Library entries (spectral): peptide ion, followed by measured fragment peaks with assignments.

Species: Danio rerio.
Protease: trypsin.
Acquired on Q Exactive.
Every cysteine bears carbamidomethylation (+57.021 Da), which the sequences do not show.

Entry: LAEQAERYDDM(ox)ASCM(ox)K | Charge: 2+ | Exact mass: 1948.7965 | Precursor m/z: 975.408
(147.112;11) "y1+"
(175.118;24)
(185.128;6) "b2+"
(212.140;6)
(230.150;10) "y2-CH4SO+"
(255.146;5)
(294.147;15) "y2+"
(308.089;31)
(343.206;18)
(350.134;4)
(372.176;7)
(390.181;11) "y3-CH4SO+"
(454.179;8) "y3+"
(458.233;11)
(477.213;13) "y4-CH4SO+"
(491.245;10)
(503.331;22)
(541.213;7) "y4+"
(548.252;5) "y5-CH4SO+"
(596.267;4) "b10++"
(626.329;14)
(631.285;11)
(642.328;4)
(648.314;5)
(670.287;4)
(695.274;11)
(696.294;5) "b12-H2O++"
(746.311;5)
(759.291;6) "y6+"
(798.413;4) "b7+"
(810.310;6) "y13-NH3++"
(829.400;6)
(860.481;15)
(868.871;5)
(902.403;9)
(902.894;12)
(911.404;99)
(912.387;34)
(933.482;7) "a8+"
(934.418;9)
(934.897;16)
(943.404;100) "precursor-CH4SO++"
(957.497;23)
(958.481;35)
(961.460;5) "b8+"
(966.906;9) "precursor-NH3++"
(967.392;5)
(977.508;6)
(1076.492;20) "b9+"
(1077.511;10)
(1191.526;28) "b10+"
(1274.584;6)
(1317.615;4)
(1338.573;5) "b11+"
(1345.617;6)
(1346.600;5)
(1381.618;4)
(1409.615;5) "b12+"
(1414.626;5)
(1432.637;6) "b13-CH4SO+"
(1496.628;5) "b13+"
(1565.664;6)
(1592.702;6)
(1656.686;5) "b14+"
Estimated probability: 99%

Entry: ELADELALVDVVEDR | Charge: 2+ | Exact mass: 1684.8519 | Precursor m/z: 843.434
(120.081;24)
(129.102;21)
(130.086;7)
(133.065;8)
(136.076;12)
(141.066;6)
(147.113;13)
(175.119;35) "y1+"
(185.129;6) "LA internal"
(185.165;6)
(187.071;13) "AD internal"
(197.128;18)
(201.123;7)
(215.139;49) "a2+"
(217.134;9)
(225.123;10) "b2-H2O+"
(231.113;6)
(243.134;35) "b2+"
(244.092;7)
(245.076;21) "DE internal"
(245.129;7)
(249.123;18)
(259.088;8)
(268.166;9)
(277.117;11)
(290.146;17) "y2+"
(294.148;7)
(296.160;13) "b3-H2O+"
(300.156;6) "LAD internal"
(314.171;12) "b3+"
(316.113;19) "ADE internal"
(358.161;10) "DEL internal"
(365.182;7)
(366.184;22)
(372.178;11)
(383.193;8)
(411.186;23) "b4-H2O+"
(419.187;9) "y3+"
(429.197;15) "b4+"
(485.311;15)
(518.258;12) "y4+"
(540.228;19) "b5-H2O+"
(542.283;6)
(558.238;8) "b5+"
(613.293;7)
(617.325;42) "y5+"
(653.312;7) "b6-H2O+"
(671.329;6) "b6+"
(724.356;8) "b7-H2O+"
(732.353;46) "y6+"
(742.362;8) "b7+"
(756.332;6)
(812.890;8)
(831.419;61) "y7+"
(944.503;70) "y8+"
(961.619;31)
(998.468;6)
(1004.491;7)
(1015.541;100) "y9+"
(1128.626;43) "y10+"
(1179.520;6)
(1257.671;16) "y11+"
(1372.694;20) "y12+"
(1443.730;19) "y13+"
Estimated probability: 99%